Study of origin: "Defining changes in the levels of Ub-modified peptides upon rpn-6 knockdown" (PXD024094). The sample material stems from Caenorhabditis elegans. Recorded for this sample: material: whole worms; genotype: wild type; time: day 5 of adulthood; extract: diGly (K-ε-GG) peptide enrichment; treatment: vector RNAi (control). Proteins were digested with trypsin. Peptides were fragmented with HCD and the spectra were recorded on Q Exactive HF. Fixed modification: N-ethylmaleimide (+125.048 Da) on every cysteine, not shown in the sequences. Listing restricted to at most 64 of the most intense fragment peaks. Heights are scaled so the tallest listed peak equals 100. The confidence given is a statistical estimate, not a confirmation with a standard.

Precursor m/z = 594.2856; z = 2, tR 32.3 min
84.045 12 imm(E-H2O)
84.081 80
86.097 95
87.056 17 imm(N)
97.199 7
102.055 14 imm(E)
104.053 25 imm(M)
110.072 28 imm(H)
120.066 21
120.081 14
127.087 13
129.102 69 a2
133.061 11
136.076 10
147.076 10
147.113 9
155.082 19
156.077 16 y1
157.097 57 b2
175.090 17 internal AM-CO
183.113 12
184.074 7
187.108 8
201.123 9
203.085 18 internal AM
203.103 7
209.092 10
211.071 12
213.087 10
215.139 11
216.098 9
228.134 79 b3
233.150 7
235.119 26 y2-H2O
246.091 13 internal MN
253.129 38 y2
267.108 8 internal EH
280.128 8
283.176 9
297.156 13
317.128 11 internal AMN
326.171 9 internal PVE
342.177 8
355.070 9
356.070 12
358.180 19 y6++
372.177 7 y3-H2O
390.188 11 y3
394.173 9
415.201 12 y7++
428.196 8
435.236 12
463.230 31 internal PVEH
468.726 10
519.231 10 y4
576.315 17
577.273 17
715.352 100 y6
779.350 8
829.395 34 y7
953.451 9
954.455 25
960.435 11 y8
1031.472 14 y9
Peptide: GVAMNPVEHPH (0.99)
Modifications: none; Mass error: +1.1 ppm; Protein: Large ribosomal subunit protein uL2 (rpl-8, Q9XVF7); Protein positions: 201-211; Taxon: Caenorhabditis elegans; Specificity: one end was not made by the enzyme